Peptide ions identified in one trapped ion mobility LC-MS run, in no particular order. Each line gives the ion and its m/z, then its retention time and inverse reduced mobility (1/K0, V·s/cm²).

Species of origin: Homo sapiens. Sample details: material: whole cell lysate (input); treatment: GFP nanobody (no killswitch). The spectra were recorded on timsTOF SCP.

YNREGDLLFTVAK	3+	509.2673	35.8	0.791
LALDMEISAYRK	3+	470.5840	36.2	0.799
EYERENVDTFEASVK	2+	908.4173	26.0	1.126
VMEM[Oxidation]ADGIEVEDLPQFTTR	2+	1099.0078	44.4	1.212
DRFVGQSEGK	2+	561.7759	11.9	0.875
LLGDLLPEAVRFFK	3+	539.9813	59.3	0.822
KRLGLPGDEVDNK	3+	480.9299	17.7	0.758
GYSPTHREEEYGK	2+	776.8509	11.4	1.047
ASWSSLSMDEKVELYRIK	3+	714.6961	39.8	0.975
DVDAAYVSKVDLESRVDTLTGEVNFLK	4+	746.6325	52.0	0.962
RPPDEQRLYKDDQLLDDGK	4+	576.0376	23.8	0.865
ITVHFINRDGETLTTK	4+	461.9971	29.0	0.801
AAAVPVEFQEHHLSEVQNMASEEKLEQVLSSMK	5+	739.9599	48.6	0.942
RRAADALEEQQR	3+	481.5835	11.5	0.766
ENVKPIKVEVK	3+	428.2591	17.6	0.747
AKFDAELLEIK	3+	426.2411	38.2	0.731
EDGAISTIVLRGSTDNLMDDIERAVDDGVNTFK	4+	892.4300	62.6	1.093
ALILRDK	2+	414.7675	17.0	0.784
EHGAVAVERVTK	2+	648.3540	12.7	0.967
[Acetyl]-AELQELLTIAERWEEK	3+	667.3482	51.5	0.894
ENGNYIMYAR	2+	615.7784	27.0	0.919
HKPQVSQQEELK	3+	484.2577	11.4	0.823
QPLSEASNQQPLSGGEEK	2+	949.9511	20.6	1.103
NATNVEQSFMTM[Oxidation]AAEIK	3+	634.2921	52.1	0.900